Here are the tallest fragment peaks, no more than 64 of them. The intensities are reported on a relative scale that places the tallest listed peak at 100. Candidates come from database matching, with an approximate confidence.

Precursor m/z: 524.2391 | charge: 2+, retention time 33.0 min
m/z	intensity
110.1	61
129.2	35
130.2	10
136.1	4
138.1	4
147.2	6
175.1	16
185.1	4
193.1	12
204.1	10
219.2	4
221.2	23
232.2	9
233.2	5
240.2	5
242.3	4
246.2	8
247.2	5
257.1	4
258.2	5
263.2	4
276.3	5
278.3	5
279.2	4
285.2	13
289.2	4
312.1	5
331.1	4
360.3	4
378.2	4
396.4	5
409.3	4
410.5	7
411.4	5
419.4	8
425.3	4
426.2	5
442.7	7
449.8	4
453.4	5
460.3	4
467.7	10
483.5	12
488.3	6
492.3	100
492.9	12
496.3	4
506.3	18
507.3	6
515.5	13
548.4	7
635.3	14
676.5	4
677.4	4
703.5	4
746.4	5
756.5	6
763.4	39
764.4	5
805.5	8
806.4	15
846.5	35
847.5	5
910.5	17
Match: HM(+15.99)QSELMR (almost certain, 99%)
PTMs: oxidation on M2
Monoisotopic mass: 1046.4637 Da
Share of listed intensity explained: 21%
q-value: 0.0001
Matched peaks:
763.4  y6
910.5  y7
175.1  y1
635.3  y5
285.2  b2
515.5  precursor-H2O 2+
419.4  y3
548.4  y4
764.4  y6 13C
746.4  y6-NH3
289.2  y2-NH3
257.1  a2

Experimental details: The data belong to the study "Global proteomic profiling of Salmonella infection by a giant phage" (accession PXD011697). Sample source (organism): Salmonella phage SPN3US. Experimental condition: material: cells; medium: M9CA medium with glucose. The protein sample was treated with trypsin for digestion. Analysis was carried out on Orbitrap Fusion Lumos. MS2 resolution: low (0.5 m/z tolerance).